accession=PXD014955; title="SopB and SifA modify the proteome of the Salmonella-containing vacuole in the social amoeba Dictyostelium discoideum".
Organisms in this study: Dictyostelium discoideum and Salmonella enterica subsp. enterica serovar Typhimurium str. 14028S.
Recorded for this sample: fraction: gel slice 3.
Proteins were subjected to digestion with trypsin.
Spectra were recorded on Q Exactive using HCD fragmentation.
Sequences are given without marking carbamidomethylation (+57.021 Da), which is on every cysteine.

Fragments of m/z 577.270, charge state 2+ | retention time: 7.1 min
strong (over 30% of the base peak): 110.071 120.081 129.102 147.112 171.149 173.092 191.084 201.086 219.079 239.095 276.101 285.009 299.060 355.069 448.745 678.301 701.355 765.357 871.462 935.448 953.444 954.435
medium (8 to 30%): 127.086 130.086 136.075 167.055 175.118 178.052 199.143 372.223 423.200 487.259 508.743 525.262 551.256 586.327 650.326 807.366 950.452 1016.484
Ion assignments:
y1	175.12
a2	191.08
b2	219.08
b3	276.10
y3	423.20
y4-CH4SO	487.26
y4	551.26
y5-CH4SO	586.33
y5	650.33
y6-CH4SO	701.36
y6	765.36
y8-CH4SO	871.46
y8	935.45
Leading candidate: M[+15.9949]AGIDVQTM[+15.9949]R
Estimated probability: 99%
Mods: oxidation on M1 and oxidation on M9 | Formula: C45H80N14O17S2 | Theoretical neutral mass: 1152.5267 Da | Matched intensity: 37% | Protein match: Ras GTPase-activating-like protein rgaA (rgaA, Q54K32) | Position in protein: 774-783 | Observed mass: 1152.525 Da